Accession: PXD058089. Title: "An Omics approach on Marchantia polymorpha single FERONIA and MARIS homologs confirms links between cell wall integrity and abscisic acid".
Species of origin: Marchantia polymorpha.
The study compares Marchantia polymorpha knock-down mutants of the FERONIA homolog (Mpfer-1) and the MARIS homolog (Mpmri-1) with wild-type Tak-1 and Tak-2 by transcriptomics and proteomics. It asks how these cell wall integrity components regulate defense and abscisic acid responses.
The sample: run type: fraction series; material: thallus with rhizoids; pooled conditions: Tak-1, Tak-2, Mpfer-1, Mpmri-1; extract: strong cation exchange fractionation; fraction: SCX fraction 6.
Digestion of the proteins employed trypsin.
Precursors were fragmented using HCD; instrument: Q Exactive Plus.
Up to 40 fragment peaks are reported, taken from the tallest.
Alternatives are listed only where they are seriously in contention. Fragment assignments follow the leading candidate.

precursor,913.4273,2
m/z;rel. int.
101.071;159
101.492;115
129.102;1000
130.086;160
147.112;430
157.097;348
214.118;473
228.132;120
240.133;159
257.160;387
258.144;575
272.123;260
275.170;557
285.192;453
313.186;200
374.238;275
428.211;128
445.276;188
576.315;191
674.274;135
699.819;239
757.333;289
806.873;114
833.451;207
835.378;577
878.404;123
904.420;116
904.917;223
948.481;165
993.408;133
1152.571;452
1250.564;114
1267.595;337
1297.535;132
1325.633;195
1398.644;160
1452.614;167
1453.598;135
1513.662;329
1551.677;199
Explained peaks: 147.112 = y1 +K; 275.170 = y2 +Q; 374.238 = y3 +V; 445.276 = y4 +A; 576.315 = y5 +M; 833.451 = y7 +KE; 948.481 = y8 +D; 1152.571 = y10 +GF; 1267.595 = y11 +D; 1398.644 = y12 +M; 699.819 = y12^2+; 1513.662 = y13 +D; 757.333 = y13^2+; 806.873 = y14^2+ +V; 835.378 = y15^2+ +G; 157.097 = b2 +GV; 214.118 = b3 +G; 313.186 = b4 +V; 428.211 = b5 +D; 674.274 = b7 +MD; 1452.614 = b14; 1551.677 = b15 +V; 130.086 = y1-17; 257.160 = y2-18; 258.144 = y2-17; 1250.564 = y11-17; 129.102 = a2; 285.192 = a4; 904.420 = prec-18^2+; 904.917 = prec-17^2+; 228.132 = int. VQ; 272.123 = int. GVD; 101.071 = imm. Q
Match: GVGVDMDGFDKEMAVQK
Match confidence: 99%
Competing matches: none found
Molecular formula: C77H124N20O27S2 | Backbone bonds with an ion: 13 of 16 | Residues whose order the peaks leave open: G1-V2, G8-F9, K11-E12